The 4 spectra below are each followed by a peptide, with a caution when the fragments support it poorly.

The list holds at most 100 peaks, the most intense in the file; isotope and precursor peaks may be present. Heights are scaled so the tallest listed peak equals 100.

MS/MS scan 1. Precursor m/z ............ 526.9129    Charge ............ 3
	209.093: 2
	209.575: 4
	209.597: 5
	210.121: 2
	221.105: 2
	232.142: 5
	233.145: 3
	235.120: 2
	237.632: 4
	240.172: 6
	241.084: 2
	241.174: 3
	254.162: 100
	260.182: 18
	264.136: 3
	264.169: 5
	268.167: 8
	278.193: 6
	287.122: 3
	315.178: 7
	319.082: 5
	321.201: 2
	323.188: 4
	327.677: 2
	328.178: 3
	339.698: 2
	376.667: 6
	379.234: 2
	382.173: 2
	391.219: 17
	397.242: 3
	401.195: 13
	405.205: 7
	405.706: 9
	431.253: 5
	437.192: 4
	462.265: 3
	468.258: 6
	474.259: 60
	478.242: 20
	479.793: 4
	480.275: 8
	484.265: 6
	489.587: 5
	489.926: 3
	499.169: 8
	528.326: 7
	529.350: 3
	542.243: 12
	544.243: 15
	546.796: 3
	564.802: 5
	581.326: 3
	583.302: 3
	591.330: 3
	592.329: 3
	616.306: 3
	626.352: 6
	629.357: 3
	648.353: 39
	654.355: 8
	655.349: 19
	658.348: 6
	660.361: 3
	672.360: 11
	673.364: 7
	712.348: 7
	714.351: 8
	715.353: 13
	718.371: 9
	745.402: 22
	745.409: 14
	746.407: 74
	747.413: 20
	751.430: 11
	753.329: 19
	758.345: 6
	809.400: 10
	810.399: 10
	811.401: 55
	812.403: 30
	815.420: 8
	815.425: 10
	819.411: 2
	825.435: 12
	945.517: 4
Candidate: RPHT(+79.97)PTPGIYM(+15.99)GR
Match confidence: 0.80
Also possible: RPHTPT(+79.97)PGIYM(+15.99)GR [0.15]
Too few site-determining ions to place the modification firmly.
Neutral mass: 1577.717 Da
Peak annotations, taking the likeliest candidate: 232.14 = y2 | 237.63 = b4-H3PO4^2 | 254.16 = b2 | 268.17 = internal-PGI | 315.18 = y3-CH4SO | 376.67 = b6-H2O^2 | 391.22 = b3 | 405.21 = y7^2 | 474.26 = b4-H3PO4 | 478.24 = y4-CH4SO | 542.24 = y4 | 591.33 = y5-CH4SO | 648.35 = y6-CH4SO | 672.36 = b6-H3PO4 | 673.36 = b6-H3PO4 isotope | 712.35 = y6 | 745.40 = y7-CH4SO | 809.40 = y7 | 810.40 = y7 isotope

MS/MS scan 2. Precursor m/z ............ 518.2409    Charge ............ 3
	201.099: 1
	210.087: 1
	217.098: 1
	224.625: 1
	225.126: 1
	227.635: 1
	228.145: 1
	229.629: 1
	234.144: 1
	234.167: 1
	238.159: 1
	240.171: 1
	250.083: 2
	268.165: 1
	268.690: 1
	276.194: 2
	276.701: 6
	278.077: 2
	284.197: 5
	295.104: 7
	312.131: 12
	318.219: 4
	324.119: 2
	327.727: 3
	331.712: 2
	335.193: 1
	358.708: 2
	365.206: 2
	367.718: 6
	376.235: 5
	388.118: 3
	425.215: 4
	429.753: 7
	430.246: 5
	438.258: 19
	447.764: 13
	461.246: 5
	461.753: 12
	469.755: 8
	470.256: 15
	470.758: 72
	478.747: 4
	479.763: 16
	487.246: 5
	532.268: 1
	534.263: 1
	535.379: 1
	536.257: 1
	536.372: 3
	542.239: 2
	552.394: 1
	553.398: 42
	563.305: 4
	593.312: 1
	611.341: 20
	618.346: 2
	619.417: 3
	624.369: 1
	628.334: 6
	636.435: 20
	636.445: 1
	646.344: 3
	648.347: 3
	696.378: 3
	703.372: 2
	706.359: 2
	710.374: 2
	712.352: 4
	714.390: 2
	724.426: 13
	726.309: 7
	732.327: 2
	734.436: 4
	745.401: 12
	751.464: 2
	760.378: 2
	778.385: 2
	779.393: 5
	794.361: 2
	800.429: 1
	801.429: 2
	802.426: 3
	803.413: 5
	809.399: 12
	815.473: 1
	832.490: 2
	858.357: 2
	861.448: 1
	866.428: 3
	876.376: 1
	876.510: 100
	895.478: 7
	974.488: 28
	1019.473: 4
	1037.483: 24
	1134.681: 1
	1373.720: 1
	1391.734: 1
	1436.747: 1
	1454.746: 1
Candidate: RAHT(+79.97)PTPGIYM(+15.99)GR
Match confidence: 0.55
Also possible: RAHTPT(+79.97)PGIYM(+15.99)GR [0.15]
Too few site-determining ions to place the modification firmly.
Neutral mass: 1551.701 Da
Peak annotations, taking the likeliest candidate: 224.63 = b4-H3PO4^2 | 225.13 = b4-H3PO4^2 isotope | 228.15 = b2 | 365.21 = b3 | 542.24 = y4 | 646.34 = b6-H3PO4 | 648.35 = y6-CH4SO | 712.35 = y6 | 726.31 = b6-H2O | 745.40 = y7-CH4SO | 800.43 = b8-H3PO4 | 809.40 = y7

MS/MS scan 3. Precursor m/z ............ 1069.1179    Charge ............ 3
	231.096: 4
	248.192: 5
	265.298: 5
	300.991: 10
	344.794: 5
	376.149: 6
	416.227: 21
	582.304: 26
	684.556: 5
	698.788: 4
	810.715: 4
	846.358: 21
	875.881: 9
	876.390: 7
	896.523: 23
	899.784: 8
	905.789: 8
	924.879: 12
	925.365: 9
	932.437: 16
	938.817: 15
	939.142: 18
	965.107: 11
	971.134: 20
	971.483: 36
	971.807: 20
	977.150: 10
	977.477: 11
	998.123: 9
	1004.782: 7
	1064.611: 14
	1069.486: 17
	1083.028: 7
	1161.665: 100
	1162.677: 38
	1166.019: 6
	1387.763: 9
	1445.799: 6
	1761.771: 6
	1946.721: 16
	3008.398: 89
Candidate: SATRPS(+79.97)PS(+79.97)PERS(+79.97)S(+79.97)TGPEPPAPTPLLAER
Match confidence: 0.40
Also possible: SATRPS(+79.97)PS(+79.97)PERSS(+79.97)T(+79.97)GPEPPAPTPLLAER [0.25]; SATRPS(+79.97)PS(+79.97)PERS(+79.97)ST(+79.97)GPEPPAPTPLLAER [0.20]
Too few site-determining ions to place the modification firmly.
Neutral mass: 3204.332 Da
Peak annotations, taking the likeliest candidate: 416.23 = b4 | 582.30 = b6-H3PO4 | 846.36 = b8-H3PO4 | 896.52 = y8 | 1064.61 = y10 | 1161.67 = y11 | 1162.68 = y11 isotope | 1166.02 = y21-H3PO4^2 | 1387.76 = y13 | 1946.72 = b17-H3PO4

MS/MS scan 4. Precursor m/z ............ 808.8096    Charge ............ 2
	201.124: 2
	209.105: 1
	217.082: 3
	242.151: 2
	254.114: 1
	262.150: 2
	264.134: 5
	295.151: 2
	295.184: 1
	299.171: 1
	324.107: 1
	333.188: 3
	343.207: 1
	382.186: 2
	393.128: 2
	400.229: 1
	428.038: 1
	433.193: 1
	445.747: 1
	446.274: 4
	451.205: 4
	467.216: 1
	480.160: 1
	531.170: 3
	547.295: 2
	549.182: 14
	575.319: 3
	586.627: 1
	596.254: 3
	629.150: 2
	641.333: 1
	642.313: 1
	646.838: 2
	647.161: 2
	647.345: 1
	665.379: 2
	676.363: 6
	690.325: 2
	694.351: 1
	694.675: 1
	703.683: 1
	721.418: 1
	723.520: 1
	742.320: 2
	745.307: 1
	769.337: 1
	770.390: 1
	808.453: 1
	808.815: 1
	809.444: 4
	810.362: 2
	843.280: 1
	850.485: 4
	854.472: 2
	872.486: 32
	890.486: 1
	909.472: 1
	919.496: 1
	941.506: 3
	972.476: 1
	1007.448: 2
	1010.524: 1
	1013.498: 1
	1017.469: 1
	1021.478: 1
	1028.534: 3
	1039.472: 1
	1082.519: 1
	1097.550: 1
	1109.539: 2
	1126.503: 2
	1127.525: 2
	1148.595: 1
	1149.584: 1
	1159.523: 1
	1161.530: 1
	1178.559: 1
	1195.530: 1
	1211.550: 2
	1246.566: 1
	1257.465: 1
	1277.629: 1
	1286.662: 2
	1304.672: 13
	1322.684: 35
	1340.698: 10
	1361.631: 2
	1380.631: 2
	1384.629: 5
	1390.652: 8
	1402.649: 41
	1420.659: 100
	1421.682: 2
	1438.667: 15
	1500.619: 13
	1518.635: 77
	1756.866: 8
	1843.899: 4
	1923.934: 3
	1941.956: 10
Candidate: S(+79.97)RS(+79.97)SS(+79.97)PVTELASR
Match confidence: 0.85
Mods: phosphorylation on S1, phosphorylation on S3 and phosphorylation on S5
Precursor error: +0.1 ppm
Matched intensity: 13%
Neutral mass: 1615.605 Da
Peak annotations: 262.15 = y2 | 324.11 = b2 | 333.19 = y3 | 393.13 = b3-H3PO4 | 446.27 = y4 | 480.16 = b4-H3PO4 | 575.32 = y5 | 647.16 = b5-H3PO4 | 676.36 = y6 | 808.82 = precursor^2 | 843.28 = b7-H3PO4 | 854.47 = y8-H2O | 872.49 = y8 | 941.51 = y9-H3PO4 | 1021.48 = y9-H2O | 1028.53 = y10-H3PO4 | 1195.53 = y11-H3PO4

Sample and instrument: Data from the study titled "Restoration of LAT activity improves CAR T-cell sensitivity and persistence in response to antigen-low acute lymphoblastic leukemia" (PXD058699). Organism of origin: Homo sapiens. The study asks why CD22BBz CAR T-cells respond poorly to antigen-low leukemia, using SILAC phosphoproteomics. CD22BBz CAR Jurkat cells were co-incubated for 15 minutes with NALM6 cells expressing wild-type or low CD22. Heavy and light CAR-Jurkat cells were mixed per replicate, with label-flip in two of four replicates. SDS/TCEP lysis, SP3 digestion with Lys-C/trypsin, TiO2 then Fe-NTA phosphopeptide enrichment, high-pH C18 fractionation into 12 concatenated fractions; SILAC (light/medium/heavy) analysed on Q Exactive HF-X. Proteolysis was carried out with trypsin. Acquisition was done on Q Exactive HF-X. Note that fragments of known charge are reported as if singly charged.